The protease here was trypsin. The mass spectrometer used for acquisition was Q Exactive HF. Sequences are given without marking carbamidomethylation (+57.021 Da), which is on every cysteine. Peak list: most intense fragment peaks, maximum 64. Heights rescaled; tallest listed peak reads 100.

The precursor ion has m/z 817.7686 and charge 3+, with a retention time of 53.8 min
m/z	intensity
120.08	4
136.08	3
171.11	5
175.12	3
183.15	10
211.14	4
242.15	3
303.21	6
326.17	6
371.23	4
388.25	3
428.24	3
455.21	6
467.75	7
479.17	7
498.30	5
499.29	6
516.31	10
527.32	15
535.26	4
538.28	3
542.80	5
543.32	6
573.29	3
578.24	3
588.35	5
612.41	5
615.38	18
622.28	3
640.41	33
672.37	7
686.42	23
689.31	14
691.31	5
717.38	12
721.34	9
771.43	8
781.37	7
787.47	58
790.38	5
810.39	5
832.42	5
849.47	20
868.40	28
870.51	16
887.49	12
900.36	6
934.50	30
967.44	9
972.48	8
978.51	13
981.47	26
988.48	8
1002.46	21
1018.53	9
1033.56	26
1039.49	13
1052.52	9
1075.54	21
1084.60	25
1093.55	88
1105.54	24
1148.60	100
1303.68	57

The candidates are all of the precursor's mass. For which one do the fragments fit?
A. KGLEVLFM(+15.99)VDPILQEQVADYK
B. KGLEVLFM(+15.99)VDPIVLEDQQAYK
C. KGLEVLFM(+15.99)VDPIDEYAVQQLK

C: KGLEVLFM(+15.99)VDPIDEYAVQQLK.

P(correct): 0.99
Assigned peaks: Imm-F at 120.08; Imm-Y at 136.08; int(GL) at 171.11; int(PI-28) at 183.15; int(PI) at 211.14; int(QL) at 242.15; int(DPI) at 326.17; y3-17 at 371.23; y3 at 388.25; int(PIDE) at 455.21; b8^2 at 467.75; int(DEYA) at 479.17; y4-18 at 498.30; y4-17 at 499.29; y4 at 516.31; b5 at 527.32; y9-18^2 at 538.28; a6 at 612.41; y5 at 615.38; b6 at 640.41; y6 at 686.42; int(PIDEYA) at 689.31; b7 at 787.47; y7 at 849.47; b8-64 at 870.51; b8 at 934.50; y8 at 978.51; b9 at 1033.56; y9-18 at 1075.54; b10-64 at 1084.60; y9 at 1093.55; b10 at 1148.60; y11 at 1303.68